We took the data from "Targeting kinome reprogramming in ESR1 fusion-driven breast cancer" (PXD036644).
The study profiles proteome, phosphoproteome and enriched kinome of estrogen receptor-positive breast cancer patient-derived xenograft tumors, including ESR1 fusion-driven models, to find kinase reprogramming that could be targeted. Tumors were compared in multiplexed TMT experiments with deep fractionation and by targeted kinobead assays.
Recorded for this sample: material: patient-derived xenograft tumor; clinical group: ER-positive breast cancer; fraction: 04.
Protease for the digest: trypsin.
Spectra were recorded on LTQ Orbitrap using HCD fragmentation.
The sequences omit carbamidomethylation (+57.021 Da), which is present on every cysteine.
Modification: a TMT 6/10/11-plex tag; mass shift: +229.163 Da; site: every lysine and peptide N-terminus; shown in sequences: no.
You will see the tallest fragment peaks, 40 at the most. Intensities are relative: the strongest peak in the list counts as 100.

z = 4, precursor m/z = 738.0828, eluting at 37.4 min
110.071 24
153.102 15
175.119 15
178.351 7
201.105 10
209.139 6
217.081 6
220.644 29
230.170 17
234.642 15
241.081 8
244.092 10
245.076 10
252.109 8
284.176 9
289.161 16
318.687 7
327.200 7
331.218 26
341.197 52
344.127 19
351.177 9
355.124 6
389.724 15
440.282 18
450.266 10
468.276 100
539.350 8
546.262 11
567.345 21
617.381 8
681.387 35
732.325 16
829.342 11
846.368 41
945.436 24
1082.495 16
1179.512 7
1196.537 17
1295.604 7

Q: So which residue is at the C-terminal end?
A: Residue: arginine (R).

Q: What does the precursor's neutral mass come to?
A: Neutral mass: 2948.302 Da; formula: (m/z − 1.00728) × 4.

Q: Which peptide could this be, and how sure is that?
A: {"THVNPMDEEENEVNHVNGEQENR": "near certain"}

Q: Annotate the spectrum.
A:
- y1+, 175.119
- y2+, 289.161
- y4+, 546.262
- y6+, 732.325
- y7+, 846.368
- y8+, 945.436
- y9+, 1082.495
- y10+, 1196.537
- y11+, 1295.604
- b1+, 331.218
- b2+, 468.276
- b2++, 234.642
- b3+, 567.345
- b3++, 284.176
- b4+, 681.387
- b4++, 341.197
- b5++, 389.724
- y7-NH3+, 829.342
- y10-NH3+, 1179.512
- b2-H2O+, 450.266
- a2+, 440.282
- a3+, 539.350
- int DE-CO, 217.081
- int EN, 244.092
- int DE, 245.076
- int NH, 252.109
- int PMD, 344.127
- int HVN, 351.177
- imm H, 110.071
- intact tag, 230.170

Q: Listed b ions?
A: b1, b2, b3, b4 and b5.

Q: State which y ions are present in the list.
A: y1, y2, y4, y6, y7, y8, y9, y10 and y11.

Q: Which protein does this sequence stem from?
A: WD repeat-containing protein 48 (WDR48, Q8TAF3, Homo sapiens), residues 477 to 499.

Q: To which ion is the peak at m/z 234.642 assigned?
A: The ion at m/z 234.642 is b2++, corresponding to the first 2 residues (TH), charge 2+.